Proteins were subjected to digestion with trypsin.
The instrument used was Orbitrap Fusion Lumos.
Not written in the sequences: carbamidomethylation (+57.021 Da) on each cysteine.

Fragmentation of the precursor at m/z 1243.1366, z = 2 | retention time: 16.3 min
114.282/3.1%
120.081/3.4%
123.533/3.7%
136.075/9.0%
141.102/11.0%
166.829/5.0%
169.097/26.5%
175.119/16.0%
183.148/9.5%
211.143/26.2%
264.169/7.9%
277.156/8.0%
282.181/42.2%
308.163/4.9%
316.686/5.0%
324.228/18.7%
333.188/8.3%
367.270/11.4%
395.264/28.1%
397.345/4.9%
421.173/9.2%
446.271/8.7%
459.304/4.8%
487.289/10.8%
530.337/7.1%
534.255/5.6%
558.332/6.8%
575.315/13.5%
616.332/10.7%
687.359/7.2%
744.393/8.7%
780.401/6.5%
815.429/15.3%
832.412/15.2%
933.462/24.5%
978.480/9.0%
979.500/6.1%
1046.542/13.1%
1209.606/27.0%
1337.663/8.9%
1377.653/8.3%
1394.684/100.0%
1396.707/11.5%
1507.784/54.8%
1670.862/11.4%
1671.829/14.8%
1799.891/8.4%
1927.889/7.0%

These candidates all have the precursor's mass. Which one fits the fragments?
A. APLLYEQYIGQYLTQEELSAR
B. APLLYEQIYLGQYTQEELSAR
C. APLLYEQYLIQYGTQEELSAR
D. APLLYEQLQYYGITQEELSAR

Which one? A, APLLYEQYIGQYLTQEELSAR. b and y ions with a match: 19 for A, 14 for B, 16 for C and 14 for D.

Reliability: 0.99
Ion assignments: imm Y at 136.075; a2 at 141.102; b2 at 169.097; y1 at 175.119; internal PL-CO at 183.148; internal PL at 211.143; b3-H2O at 264.169; internal LY at 277.156; b3 at 282.181; internal PLL at 324.228; y3 at 333.188; a4 at 367.270; b4 at 395.264; internal YEQ at 421.173; y4 at 446.271; internal PLLY at 487.289; internal LYEQ at 534.255; b5 at 558.332; y5 at 575.315; internal PLLYE at 616.332; b6 at 687.359; internal PLLYEQ at 744.393; b7 at 815.429; y7 at 832.412; y8 at 933.462; b8 at 978.480; y9 at 1046.542; y10 at 1209.606; y11 at 1337.663; y12-NH3 at 1377.653; y12 at 1394.684; y13 at 1507.784; y14 at 1670.862